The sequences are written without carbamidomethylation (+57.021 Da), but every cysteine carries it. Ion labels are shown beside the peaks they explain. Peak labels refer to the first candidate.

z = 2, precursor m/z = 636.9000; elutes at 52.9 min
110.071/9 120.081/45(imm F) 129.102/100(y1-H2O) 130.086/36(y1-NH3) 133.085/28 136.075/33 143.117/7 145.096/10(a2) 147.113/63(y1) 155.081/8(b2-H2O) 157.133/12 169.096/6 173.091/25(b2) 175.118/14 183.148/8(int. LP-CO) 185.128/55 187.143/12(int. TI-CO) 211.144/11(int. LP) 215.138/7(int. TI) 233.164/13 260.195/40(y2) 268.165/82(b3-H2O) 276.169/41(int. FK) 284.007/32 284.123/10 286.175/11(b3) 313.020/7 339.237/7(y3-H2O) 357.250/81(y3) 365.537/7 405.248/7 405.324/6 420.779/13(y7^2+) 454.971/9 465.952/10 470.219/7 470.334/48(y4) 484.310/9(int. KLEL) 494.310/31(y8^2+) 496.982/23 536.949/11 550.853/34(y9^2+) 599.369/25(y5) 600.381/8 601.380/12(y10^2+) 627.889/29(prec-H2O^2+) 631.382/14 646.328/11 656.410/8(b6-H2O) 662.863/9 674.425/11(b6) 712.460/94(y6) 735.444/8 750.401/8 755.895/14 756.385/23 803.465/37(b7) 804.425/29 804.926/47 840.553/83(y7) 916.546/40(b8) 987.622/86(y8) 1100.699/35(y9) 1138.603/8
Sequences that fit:
1. ATIFKLELPLK (firm)
Formula: C62H105N13O15
Theoretical neutral mass: 1271.7853 Da
Mass error: +0.1 ppm
Share of listed intensity explained: 71%
Organism: Homo sapiens
Order not shown by the fragments: none

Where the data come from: The sample derives from Homo sapiens. Fragmentation used: HCD.